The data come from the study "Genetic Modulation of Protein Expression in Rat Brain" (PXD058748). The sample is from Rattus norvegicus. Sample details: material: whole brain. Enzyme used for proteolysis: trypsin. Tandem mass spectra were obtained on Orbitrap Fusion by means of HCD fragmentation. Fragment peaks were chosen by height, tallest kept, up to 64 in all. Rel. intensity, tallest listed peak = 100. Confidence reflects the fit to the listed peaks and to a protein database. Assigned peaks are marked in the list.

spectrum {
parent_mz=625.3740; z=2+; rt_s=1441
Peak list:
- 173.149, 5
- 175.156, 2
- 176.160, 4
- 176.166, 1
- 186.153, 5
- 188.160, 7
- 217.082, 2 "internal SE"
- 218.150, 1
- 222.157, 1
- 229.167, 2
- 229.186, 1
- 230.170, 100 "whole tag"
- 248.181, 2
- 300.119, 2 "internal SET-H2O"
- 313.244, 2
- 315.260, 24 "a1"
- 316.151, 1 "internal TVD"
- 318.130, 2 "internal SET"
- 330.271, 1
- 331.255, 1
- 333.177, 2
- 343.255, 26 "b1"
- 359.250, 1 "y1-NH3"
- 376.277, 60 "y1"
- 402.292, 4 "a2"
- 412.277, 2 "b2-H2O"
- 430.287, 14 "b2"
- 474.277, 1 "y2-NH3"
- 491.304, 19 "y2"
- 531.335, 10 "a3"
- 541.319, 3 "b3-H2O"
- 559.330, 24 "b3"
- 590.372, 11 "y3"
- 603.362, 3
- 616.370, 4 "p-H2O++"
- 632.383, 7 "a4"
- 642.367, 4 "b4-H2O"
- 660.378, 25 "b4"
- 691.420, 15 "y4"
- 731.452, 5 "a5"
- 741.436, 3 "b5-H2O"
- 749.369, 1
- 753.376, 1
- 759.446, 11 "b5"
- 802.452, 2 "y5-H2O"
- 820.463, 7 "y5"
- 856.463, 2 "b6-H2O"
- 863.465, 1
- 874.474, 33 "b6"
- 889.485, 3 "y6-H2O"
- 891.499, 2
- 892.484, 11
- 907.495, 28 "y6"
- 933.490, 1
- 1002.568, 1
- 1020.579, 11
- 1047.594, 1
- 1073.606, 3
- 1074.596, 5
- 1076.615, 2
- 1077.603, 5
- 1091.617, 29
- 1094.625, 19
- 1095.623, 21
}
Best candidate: [TMT6plex]-LSETVDK[TMT6plex]
Confidence in the match: 99%
Modifications: a TMT 6/10/11-plex tag on the N-terminus and a TMT 6/10/11-plex tag on K7
Calculated mass: 1248.7331 Da
Error: +0.3 ppm
Intensity explained: 74%
Bonds covered: 6 of 6
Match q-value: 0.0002
Measured neutral mass: 1248.733 Da
Stretches of unproven order: none